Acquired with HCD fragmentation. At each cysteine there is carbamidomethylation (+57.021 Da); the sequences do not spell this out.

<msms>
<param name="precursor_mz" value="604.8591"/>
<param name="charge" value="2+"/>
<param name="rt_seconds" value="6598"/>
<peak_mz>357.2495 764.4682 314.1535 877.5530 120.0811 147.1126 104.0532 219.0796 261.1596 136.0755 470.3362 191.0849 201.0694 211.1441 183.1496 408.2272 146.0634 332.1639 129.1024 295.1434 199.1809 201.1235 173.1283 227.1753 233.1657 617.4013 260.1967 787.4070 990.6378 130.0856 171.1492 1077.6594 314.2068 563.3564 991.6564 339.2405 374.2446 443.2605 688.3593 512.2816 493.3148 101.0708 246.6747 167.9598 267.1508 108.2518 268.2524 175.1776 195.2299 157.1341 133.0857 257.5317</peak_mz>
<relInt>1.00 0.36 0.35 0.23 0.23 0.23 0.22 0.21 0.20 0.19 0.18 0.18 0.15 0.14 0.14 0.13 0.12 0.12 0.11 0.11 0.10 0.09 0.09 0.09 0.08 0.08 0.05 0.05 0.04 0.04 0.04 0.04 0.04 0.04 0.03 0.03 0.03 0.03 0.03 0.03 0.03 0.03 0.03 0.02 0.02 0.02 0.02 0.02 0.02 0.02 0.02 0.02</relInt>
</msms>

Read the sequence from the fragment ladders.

Taking the precursor at m/z 604.8591 with its charge of 2+, we get a neutral mass of 1207.704 Da.

y ladder from the C-terminus, baseline water + proton = 19.018:
y1 147.1126: +128.0948 = K
y2 260.1967: +113.0841 = L/I
y3 357.2495: +97.0528 = P
y4 470.3362: +113.0867 = L/I
y5 617.4013: +147.0651 = F
y6 764.4682: +147.0669 = F
y7 877.5530: +113.0848 = L/I
y8 990.6378: +113.0848 = L/I
MH+ minus the last y ion: 218.07 = a gap (could be A + M(+15.99), or M + S, in either order)

b-ion ladder, read starting at the N-terminus, from a single proton (1.007):
b2 219.0796: +218.0723 = a gap (could be A + M(+15.99), or M + S, in either order)
b3 332.1639: +113.0843 = L/I

Together the steps give (218.0723 Da)LLFFLPLK, with each open stretch written as its mass. Each L may be isoleucine.

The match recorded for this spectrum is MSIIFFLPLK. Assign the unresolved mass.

MS accounts for the 218.0723 gap (calc. 218.073).
The whole peptide comes to 1207.704 Da, against 1207.704 measured.

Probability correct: 0.99
Labelled peaks:
- y1, 147.1126
- y2, 260.1967
- y3, 357.2495
- y4, 470.3362
- y5, 617.4013
- y6, 764.4682
- y7, 877.5530
- y8, 990.6378
- b2, 219.0796
- b3, 332.1639
- y1-H2O, 129.1024
- y1-NH3, 130.0856
- y3-H2O, 339.2405
- b2-H2O, 201.0694
- b3-H2O, 314.1535
- a2, 191.0849
- int SI-CO, 173.1283
- int LP-CO, 183.1496
- int II-CO, 199.1809
- int SI, 201.1235
- int LP, 211.1441
- int II, 227.1753
- int IF-CO, 233.1657
- int IF, 261.1596
- int FF-CO, 267.1508
- int FF, 295.1434
- int SII, 314.2068
- int IIF, 374.2446
- int IFF, 408.2272
- Imm-M, 104.0532
- Imm-F, 120.0811